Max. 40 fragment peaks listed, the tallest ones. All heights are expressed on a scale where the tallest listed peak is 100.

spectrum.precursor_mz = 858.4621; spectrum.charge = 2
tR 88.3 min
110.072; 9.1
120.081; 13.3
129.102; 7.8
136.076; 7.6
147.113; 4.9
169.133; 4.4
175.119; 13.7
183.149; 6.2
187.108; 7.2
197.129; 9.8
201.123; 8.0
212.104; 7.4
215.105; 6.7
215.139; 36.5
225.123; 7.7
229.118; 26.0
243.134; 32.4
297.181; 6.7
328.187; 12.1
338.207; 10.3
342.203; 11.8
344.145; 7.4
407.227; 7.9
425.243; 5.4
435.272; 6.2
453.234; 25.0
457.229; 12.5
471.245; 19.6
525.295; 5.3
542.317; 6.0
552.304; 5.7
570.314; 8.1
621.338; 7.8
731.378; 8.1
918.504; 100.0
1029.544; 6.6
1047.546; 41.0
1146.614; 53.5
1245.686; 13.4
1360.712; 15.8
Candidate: ELLDVVEPSLGEFLR - secure, 99%
Formula: C78H126N18O25
Calculated monoisotopic mass: 1714.9142 Da
Matched intensity: 80%
Bond coverage: 9 of 14
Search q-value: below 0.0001
Source protein: Nuclear pore complex protein Nup154 (Nup154, Q9V463)
Residues: 1030-1044
Species: Drosophila melanogaster
Precursor neutral mass: 1714.910 Da
What each peak is:
mz,ion
120.081,imm. F
175.119,y1
201.123,int SL
215.139,a2
225.123,b2-H2O
229.118,int LD
243.134,b2
328.187,int LDV
338.207,b3-H2O
342.203,int LLD
425.243,int VVEP
435.272,y3
453.234,b4-H2O
471.245,b4
542.317,a5
552.304,b5-H2O
570.314,b5
621.338,y5
918.504,y8
1029.544,y9-H2O
1047.546,y9
1146.614,y10
1245.686,y11
1360.712,y12

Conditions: The origin of the sample is Drosophila melanogaster. Digested with trypsin. These are HCD spectra acquired on Q Exactive.